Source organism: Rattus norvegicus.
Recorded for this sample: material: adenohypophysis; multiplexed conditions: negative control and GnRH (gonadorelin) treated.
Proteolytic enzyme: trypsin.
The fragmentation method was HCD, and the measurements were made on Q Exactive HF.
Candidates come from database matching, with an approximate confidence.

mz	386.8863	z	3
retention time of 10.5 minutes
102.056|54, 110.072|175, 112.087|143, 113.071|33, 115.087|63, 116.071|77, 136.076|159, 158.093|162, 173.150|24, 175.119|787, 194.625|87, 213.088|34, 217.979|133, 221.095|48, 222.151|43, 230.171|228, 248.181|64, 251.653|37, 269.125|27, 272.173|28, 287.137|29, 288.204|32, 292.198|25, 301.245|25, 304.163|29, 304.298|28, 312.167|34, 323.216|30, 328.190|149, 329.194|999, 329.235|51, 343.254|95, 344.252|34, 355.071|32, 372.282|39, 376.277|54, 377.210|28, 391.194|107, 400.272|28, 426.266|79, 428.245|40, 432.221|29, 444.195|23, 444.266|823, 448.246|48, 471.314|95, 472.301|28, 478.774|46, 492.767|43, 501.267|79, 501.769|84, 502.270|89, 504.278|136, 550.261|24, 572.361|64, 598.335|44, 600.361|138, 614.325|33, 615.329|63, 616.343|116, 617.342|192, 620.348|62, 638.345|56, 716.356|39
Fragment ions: y1 +R at 175.119; y2 +E at 304.163; y3 +S at 391.194; y4 +I at 504.278; y6 +PD at 716.356; b2(2+) +[TMT6plex]-GR at 222.151; b4(2+) +PD at 328.190; b6(2+) +IS at 428.245; b7(2+) +E at 492.767; y1-NH3 at 158.093; y2-NH3 at 287.137; b2-NH3 at 426.266; b4-NH3 at 638.345; imm. E at 102.056; imm. R-NH3 at 112.087; tag ion at 230.171
Possible sequences:
- [TMT6plex]-GRPDISER - 98%
Mods: a TMT 6/10/11-plex tag on the N-terminus
Monoisotopic mass: 1157.6356 Da
Precursor error: +1.3 ppm
Cleavages seen: 5 of 7
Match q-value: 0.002
From protein: Disabled homolog 2-interacting protein (Dab2ip, Q6P730)
Residues: 315-322
Neutral mass: 1157.637 Da
Residues the ladder does not order: G1-R2, P3-D4